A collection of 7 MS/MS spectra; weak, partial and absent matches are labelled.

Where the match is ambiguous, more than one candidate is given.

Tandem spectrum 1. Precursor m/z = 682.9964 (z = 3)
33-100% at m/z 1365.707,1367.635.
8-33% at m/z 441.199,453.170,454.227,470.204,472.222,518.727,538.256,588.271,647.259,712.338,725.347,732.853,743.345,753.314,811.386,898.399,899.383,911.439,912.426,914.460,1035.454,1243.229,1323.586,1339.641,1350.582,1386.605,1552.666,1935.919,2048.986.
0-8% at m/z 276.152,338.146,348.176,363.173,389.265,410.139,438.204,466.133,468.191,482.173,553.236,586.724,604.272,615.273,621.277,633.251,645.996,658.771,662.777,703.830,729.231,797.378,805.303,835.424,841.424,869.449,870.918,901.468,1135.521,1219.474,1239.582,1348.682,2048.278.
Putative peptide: KN(-nh3)LDSTTVAVHGEEIYC(cam)K
ID confidence: moderate
Interpreted peaks:
y(3)	470.204
y(5)	712.338
y(7)	898.399
y(8)	1035.454
y(14)++	797.378
y(16)++	911.439
b(4)	454.227
b(7)	743.345
b(14)++	732.853
b(16)++	870.918
b(7)-H2O	725.347
b(7)-H2O++	363.173
internal HGEE	453.170

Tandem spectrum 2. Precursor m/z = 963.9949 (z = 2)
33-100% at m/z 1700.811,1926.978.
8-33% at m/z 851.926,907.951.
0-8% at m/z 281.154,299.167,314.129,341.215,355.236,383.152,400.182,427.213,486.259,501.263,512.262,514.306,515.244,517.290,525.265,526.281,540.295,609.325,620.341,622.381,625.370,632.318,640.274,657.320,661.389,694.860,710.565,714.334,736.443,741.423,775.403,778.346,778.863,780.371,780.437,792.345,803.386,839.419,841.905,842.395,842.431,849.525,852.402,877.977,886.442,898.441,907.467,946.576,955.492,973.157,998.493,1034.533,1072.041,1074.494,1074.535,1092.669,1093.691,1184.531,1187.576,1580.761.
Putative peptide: unidentified

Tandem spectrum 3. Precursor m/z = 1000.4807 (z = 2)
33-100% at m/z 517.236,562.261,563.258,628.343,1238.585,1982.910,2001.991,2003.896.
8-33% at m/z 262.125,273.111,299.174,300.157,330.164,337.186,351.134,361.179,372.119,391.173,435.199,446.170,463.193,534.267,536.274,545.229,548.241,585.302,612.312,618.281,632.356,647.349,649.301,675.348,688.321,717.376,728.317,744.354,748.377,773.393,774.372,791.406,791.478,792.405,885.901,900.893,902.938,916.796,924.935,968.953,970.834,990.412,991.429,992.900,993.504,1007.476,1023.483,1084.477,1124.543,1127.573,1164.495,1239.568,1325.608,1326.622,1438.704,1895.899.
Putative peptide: no reliable match

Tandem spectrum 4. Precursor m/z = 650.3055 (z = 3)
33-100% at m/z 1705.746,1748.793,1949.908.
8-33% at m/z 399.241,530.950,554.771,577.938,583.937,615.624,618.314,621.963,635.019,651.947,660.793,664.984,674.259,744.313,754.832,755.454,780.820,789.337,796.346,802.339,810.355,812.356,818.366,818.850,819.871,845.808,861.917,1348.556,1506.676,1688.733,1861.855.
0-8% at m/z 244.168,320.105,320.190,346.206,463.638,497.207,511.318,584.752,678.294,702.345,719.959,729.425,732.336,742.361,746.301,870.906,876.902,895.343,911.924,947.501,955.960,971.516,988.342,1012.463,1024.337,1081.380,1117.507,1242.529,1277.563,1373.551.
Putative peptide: none found

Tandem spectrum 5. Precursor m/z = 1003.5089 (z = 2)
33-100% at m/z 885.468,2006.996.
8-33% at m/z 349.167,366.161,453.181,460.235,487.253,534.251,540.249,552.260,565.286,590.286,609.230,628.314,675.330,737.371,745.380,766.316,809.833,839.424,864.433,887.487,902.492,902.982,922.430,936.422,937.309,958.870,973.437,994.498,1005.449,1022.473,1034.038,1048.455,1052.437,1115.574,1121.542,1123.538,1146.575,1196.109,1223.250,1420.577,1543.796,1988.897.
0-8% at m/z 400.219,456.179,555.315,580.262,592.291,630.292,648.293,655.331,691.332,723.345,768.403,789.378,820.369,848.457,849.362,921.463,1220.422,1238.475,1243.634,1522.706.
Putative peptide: TTYVSGGVQEVPLSQPESK
ID confidence: strong
Calculated mass: 2005.0004 Da | Precursor mass error: +1.4 ppm
Interpreted peaks:
y(4)	460.235
y(6)	675.330
y(8)	885.468
b(3)	366.161
b(5)	552.260
b(10)	1022.473
b(11)	1121.542
b(5)-H2O	534.251
b(7)-H2O	648.293
b(10)-NH3	1005.449
precursor-H2O++	994.498

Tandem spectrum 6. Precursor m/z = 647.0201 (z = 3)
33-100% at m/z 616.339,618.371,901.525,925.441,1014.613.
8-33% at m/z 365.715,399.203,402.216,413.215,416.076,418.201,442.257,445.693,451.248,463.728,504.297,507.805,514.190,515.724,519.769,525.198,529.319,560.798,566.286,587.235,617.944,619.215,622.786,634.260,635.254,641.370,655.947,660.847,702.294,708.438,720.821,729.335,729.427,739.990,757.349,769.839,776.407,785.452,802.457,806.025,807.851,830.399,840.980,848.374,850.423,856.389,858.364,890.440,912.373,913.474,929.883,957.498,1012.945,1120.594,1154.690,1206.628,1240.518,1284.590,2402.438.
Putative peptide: unidentified

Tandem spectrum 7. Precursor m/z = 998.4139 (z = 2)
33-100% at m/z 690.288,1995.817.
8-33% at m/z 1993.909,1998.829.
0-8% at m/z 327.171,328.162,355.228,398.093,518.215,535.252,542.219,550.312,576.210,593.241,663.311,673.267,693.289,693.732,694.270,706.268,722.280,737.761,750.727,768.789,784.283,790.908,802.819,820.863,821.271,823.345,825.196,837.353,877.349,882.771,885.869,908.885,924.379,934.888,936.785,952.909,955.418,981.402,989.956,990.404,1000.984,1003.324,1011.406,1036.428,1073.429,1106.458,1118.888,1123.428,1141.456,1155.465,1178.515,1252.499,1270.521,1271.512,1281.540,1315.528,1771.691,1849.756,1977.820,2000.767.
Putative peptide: EPPTQQC(cam)GSSSFPC(cam)NN(deam)GK
ID confidence: moderate
Next best: EPPTQQC(cam)GSSSFPC(cam)N(deam)NGK (very weak)
Interpreted peaks under the best match:
y(5)	593.241
y(6)	690.288
y(7)	837.353
y(8)	924.379
y(9)	1011.406
y(11)	1155.465
y(12)	1315.528
y(13)++	722.280
y(5)-NH3	576.210
y(6)-NH3	673.267
y(17)-NH3	1849.756
b(5)-H2O	535.252
b(6)-H2O	663.311
b(7)-H2O	823.345
b(11)-H2O	1141.456
precursor	1995.817

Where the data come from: Taxon: Mus musculus. Sperm lysed in 8 M urea with protease inhibitors, sonicated, BCA-quantified, trypsin-digested, TMT-labelled; UPLC coupled to timsTOF Pro; MaxQuant search against UniProt mouse. The proteins were cleaved with trypsin. The instrument was timsTOF Pro. Fragment peaks have been charge-reduced to 1+ wherever their charge could be determined.